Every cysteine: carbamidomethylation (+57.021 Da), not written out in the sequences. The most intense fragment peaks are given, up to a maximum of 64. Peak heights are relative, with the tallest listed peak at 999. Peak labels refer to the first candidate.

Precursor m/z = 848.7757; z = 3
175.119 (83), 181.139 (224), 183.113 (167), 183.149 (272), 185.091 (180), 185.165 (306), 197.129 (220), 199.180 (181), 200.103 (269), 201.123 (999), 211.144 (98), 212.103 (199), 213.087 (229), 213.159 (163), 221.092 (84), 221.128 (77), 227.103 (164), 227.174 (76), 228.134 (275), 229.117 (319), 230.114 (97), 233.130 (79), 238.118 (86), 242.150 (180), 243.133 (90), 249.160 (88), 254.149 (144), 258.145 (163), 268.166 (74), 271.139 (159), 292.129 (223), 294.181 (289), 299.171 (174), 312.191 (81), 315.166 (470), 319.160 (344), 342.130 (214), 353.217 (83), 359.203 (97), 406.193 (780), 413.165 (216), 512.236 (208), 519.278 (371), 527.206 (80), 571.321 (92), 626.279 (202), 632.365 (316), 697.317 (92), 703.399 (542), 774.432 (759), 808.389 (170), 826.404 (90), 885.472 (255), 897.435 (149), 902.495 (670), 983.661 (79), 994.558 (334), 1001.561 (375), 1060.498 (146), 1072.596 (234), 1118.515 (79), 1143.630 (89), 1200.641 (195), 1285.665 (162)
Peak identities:
- 319.160: y(3) +GDK
- 406.193: y(4) +S
- 519.278: y(5) +L
- 632.365: y(6) +I
- 703.399: y(7) +A
- 774.432: y(8) +A
- 902.495: y(9) +Q
- 1001.561: y(10) +V
- 1072.596: y(11) +A
- 1143.630: y(12) +A
- 1200.641: y(13) +G
- 885.472: y(9)-NH3
- 200.103: internal GAA
- 242.150: internal AVA
- 258.145: internal LSG
- 271.139: internal QAA
- 292.129: internal AYG
- 299.171: internal AVQ
- 315.166: internal SIN
- 342.130: internal PDE
- 413.165: internal PDEA
- 512.236: internal PDEAV
Best candidate: [Acetyl]-NKSINPDEAVAYGAAVQAAILSGDK, highly likely, 85%; alternatively NK[Acetyl]SINPDEAVAYGAAVQAAILSGDK, less likely, 5%
Localization is not certain.
Modifications: acetylation on the N-terminus
Molecular formula: C110H178N30O39
Calculated monoisotopic mass: 2543.2867 Da
Precursor mass error: +7.3 ppm
Source protein: Heat shock cognate 71 kDa protein (HSPA8, P11142)
Residues: 360-384
Organism: Homo sapiens
Neutral mass: 2543.305 Da

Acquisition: organism=Homo sapiens. Frag. method: HCD.